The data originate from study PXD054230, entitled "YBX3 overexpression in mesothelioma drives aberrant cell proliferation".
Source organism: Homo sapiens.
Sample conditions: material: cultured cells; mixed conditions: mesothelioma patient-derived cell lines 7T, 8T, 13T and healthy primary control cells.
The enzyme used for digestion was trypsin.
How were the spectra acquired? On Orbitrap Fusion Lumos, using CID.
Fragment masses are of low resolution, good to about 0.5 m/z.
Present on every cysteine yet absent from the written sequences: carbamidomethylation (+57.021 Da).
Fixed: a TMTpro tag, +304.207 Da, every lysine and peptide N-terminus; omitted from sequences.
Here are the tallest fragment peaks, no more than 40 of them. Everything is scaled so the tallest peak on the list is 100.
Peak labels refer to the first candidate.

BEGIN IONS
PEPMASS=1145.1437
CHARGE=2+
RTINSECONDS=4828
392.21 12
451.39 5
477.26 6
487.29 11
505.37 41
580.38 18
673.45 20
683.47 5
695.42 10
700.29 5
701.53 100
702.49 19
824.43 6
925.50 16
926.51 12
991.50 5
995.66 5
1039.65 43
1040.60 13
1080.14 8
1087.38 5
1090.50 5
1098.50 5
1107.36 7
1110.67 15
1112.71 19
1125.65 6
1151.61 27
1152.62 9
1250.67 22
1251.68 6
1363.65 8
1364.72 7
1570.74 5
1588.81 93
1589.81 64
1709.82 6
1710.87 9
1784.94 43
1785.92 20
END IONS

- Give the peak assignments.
  b1 = 392.21; y1 = 451.39; a2 = 477.26; b2-H2O = 487.29; b2 = 505.37; y2 = 580.38; a4 = 673.45; b4-H2O = 683.47; y3 = 695.42; b4 = 701.53; b4 isotope = 702.49; y4 = 824.43; y5 = 925.50; b7 = 1039.65; b7 isotope = 1040.60; a8 = 1110.67; y7 = 1151.61; y7 isotope = 1152.62; y8 = 1250.67; y8 isotope = 1251.68; y9 = 1363.65; y11-H2O = 1570.74; y11 = 1588.81; y11 isotope = 1589.81; b13 = 1709.82; y13 = 1784.94; y13 isotope = 1785.92

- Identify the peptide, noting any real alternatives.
  SLPVPQLVPETEDEK (99%)

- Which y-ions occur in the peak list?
  y1, y2, y3, y4, y5, y7, y8, y9, y11 and y13.

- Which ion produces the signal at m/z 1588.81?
  At m/z 1588.81: y11, corresponding to the last 11 residues (PQLVPETEDEK), charge 1+.

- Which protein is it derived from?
  Cytosolic acyl coenzyme A thioester hydrolase (ACOT7, O00154), residues 341 to 355.

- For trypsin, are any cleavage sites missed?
  None.